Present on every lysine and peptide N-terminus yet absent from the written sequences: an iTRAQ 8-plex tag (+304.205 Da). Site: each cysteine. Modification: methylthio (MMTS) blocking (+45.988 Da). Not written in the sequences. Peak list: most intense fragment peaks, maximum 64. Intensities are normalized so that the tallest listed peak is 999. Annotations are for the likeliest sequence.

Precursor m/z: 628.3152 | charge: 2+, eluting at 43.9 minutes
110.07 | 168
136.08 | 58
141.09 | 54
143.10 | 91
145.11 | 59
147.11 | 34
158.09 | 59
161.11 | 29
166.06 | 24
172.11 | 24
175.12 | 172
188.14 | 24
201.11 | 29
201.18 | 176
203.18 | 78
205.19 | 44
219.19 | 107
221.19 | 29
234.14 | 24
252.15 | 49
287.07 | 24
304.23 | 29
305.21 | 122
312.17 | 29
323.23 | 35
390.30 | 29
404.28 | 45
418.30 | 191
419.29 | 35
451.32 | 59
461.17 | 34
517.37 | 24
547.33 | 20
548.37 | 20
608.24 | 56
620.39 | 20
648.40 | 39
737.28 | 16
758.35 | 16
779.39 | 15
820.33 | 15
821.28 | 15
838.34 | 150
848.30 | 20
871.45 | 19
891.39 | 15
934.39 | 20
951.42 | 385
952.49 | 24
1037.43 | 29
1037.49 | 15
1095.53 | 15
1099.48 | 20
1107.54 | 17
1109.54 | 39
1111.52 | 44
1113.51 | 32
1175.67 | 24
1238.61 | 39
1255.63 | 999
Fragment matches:
110.07 H immonium
175.12 y1
390.30 a1
418.30 b1
461.17 y3
608.24 y4
620.39 a3
648.40 b3
737.28 y5
820.33 y6-H2O
838.34 y6
1255.63 p
Peptide: ITEFCHR (98%)
Chemical formula: C47[13C]7H86N15[15N]O14S2 | Theoretical neutral mass: 1254.6156 Da | Precursor error: +0.2 ppm | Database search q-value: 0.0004 | From protein: Protein disulfide-isomerase (P4HB, P07237) | Residues: 339-345 | Precursor neutral mass: 1254.616 Da | Order taken from the database: C5-H6

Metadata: The sample analysed here came from Homo sapiens. Recorded for this sample: strain: Calu-3; material: cells. The digesting enzyme was trypsin. Analysis was carried out on TripleTOF 5600.